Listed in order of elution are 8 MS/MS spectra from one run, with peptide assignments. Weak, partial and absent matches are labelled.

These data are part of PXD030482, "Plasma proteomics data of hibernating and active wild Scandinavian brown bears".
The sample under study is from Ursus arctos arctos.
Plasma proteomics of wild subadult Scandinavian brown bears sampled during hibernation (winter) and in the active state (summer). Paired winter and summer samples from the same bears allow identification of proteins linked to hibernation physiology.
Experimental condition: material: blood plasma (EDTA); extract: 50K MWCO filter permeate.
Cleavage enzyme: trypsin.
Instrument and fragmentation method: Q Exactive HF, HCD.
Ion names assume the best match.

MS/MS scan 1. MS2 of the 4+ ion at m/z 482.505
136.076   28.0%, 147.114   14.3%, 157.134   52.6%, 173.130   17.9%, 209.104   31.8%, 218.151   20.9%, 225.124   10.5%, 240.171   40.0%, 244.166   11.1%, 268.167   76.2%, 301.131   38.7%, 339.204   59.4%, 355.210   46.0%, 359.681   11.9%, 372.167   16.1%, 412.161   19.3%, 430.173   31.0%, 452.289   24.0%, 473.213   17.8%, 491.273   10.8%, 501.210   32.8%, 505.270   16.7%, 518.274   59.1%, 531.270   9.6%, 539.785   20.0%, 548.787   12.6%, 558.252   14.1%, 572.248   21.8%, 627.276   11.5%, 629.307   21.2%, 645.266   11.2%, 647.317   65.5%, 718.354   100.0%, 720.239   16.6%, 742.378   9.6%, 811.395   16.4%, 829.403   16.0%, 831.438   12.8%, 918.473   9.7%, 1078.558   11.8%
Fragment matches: none
Leading candidate: no peptide assigned

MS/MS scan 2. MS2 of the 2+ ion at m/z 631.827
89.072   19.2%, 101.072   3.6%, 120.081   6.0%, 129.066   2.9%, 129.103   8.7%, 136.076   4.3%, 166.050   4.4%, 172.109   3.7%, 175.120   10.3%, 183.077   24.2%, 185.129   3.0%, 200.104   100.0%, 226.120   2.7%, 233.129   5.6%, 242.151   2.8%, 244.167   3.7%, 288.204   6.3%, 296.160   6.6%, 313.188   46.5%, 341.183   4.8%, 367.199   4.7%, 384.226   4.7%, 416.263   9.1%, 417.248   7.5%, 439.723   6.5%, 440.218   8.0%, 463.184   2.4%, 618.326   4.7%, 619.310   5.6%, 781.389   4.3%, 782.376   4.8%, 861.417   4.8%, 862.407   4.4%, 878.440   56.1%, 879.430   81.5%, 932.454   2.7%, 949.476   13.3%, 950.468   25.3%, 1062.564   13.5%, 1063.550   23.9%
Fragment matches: none
Leading candidate: no reliable match
Part of the spectrum fits: AQLAPYSDQLR [z=2] - 175.120 = y1, 200.104 = b2, 288.204 = y2, 313.188 = b3, 384.226 = b4, 416.263 = y3, 781.389 = y6, 878.440 = y7, 949.476 = y8, 1062.564 = y9

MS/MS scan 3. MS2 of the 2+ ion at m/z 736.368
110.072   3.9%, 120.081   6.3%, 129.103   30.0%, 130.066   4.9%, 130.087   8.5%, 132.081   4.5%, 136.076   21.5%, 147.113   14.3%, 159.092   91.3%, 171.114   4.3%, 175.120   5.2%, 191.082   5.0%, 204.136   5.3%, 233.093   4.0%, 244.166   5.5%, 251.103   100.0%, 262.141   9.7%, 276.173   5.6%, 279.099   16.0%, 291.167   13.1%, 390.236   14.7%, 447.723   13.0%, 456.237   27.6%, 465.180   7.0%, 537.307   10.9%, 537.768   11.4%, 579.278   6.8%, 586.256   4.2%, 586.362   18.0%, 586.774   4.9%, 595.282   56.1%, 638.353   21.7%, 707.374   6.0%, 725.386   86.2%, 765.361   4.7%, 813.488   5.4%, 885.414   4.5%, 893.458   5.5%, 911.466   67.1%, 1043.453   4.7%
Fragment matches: none
Leading candidate: unassigned

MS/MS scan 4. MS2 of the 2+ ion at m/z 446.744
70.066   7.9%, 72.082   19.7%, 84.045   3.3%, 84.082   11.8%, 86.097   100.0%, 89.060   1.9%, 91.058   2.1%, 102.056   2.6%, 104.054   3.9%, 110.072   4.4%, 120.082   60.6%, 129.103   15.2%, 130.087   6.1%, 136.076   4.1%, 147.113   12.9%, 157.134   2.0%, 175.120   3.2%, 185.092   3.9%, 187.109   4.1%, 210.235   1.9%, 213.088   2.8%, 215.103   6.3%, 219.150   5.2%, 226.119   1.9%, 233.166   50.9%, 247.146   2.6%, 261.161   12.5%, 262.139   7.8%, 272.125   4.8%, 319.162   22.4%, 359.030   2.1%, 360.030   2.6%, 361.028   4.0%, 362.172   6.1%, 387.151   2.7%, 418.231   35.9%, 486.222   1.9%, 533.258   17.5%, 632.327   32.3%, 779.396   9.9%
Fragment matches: 86.097 = imm(L/I), 120.082 = imm(F), 233.166 = a2, 418.231 = y4, 632.327 = y6, 319.162 = y3, 72.082 = imm(V), 533.258 = y5, 129.103 = y1-H2O, 147.113 = y1, 261.161 = b2, 84.082 = imm(K-NH3), 779.396 = y7, 262.139 = y2, 215.103 = internal VD, 362.172 = internal FVD, 130.087 = y1-NH3, 219.150 = internal FV-CO, 272.125 = internal DVG, 187.109 = internal VD-CO, 387.151 = internal DVGD, 247.146 = internal FV
Leading candidate: LFVDVGDK (0.99)
Monoisotopic mass: 891.4702 Da

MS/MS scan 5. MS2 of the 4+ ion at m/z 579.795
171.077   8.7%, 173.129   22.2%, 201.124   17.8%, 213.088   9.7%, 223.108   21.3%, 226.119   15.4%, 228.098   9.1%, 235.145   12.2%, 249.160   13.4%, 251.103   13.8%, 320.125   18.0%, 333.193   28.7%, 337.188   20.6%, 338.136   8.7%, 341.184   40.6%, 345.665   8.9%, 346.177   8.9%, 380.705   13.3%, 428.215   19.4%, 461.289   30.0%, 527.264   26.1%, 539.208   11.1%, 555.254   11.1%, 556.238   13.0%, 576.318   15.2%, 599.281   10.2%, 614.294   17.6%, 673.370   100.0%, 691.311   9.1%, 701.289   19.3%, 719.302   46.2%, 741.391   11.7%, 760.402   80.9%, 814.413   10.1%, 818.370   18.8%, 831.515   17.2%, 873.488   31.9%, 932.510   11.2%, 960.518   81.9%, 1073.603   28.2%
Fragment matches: 673.370 = y5, 960.518 = y8, 760.402 = y6, 341.184 = internal PDK, 873.488 = y7, 461.289 = y3, 333.193 = y2, 1073.603 = y9, 527.264 = internal PDKW, 173.129 = internal LS-CO, 223.108 = internal SY-CO, 337.188 = y5++, 428.215 = internal SPDK, 320.125 = internal SSY-H2O, 201.124 = internal LS, 576.318 = y4, 251.103 = internal SY, 380.705 = y6++, 741.391 = y13++, 555.254 = b5-NH3, 213.088 = internal PD, 338.136 = internal SSY
Leading candidate: QSNNKYVASSYLSLSPDKWK at M+1 (0.90)
Monoisotopic mass: 2314.1594 Da

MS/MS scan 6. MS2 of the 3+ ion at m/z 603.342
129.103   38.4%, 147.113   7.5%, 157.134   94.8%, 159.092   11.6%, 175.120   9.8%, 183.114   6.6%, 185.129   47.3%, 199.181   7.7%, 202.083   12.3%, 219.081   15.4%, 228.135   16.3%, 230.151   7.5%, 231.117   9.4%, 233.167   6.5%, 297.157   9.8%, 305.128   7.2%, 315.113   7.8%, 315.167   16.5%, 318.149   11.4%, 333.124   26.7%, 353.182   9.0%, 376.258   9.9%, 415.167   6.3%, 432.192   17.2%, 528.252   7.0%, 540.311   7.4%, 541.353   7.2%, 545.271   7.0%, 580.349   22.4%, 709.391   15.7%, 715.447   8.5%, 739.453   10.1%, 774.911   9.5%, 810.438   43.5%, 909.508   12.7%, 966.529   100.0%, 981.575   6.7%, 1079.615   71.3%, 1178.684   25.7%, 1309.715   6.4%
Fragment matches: none
Leading candidate: no reliable match

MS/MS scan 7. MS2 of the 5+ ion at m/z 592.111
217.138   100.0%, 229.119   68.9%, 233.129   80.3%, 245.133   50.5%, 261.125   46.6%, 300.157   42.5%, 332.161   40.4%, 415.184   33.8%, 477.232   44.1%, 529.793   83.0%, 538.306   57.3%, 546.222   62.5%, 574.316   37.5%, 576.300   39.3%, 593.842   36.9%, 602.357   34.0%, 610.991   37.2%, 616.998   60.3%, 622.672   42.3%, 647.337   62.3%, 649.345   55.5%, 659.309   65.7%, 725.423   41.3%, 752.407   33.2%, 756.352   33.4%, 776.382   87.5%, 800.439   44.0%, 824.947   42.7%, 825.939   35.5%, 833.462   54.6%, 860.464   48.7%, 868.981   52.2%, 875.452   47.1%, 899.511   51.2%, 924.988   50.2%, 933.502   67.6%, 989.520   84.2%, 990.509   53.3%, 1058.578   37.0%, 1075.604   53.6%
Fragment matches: none
Leading candidate: no confident match

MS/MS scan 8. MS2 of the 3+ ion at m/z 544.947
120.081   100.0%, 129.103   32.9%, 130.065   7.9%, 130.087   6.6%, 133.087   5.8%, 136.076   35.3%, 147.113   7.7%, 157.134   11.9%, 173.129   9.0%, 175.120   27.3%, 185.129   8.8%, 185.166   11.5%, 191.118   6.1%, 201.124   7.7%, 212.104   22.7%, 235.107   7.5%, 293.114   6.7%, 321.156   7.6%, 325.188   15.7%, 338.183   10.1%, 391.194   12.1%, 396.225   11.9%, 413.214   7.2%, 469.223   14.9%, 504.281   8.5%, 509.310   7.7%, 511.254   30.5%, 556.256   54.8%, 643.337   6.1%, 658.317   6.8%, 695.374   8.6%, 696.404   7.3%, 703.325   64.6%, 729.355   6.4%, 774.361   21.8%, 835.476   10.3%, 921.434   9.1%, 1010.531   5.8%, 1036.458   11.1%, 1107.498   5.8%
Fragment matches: none
Leading candidate: unknown